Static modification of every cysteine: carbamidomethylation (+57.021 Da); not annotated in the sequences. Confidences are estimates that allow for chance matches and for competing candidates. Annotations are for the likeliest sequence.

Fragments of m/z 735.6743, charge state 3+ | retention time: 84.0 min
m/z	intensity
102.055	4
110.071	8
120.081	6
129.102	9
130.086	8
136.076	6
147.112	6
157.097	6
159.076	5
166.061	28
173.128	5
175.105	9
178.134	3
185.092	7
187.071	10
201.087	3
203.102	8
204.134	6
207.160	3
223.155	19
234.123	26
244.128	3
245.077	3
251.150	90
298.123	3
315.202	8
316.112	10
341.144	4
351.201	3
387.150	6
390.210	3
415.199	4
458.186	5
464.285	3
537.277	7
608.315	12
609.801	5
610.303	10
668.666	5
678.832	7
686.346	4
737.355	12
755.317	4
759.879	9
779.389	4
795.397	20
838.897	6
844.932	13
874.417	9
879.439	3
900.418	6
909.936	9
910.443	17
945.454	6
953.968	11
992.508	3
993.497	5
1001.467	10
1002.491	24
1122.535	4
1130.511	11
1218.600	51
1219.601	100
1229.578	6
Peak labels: imm(E) 102.055, imm(F) 120.081, imm(Y) 136.076, a2 159.076, b2 187.071, b3 316.112, b4 387.150, y3 390.210, b5 458.186, y4 537.277, y5 608.315, y6 737.355, y14^2 838.897, y15^2 874.417, y7 900.418, y16^2 909.936, y16^2 13C 910.443, y17^2 945.454, y8 1001.467, y9 1130.511, y10 1229.578
Top hit: ADEAAAGFDKVETYEAFQSR (confidence 99%)
Formula: C96H141N25O35 | Calculated monoisotopic mass: 2204.0022 Da | Matched intensity: 23% | Bond coverage: 13 of 19 | Protein: Methyltransferase (RL0244, Q1MMR8) | Residues: 275-294 | Measured neutral mass: 2204.001 Da | Order taken from the database: A1-D2, G7-K10, Q18-R20
Likely also present: LHPENVAEDLFGK (2+), giving y1 147.112, y2 204.134, b2 251.150, y3 351.201, y4 464.285, y7 779.389, y9 992.508, y11 1218.600

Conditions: The peptides come from proteins digested with trypsin. Run on Orbitrap Exploris 480, fragmented with HCD.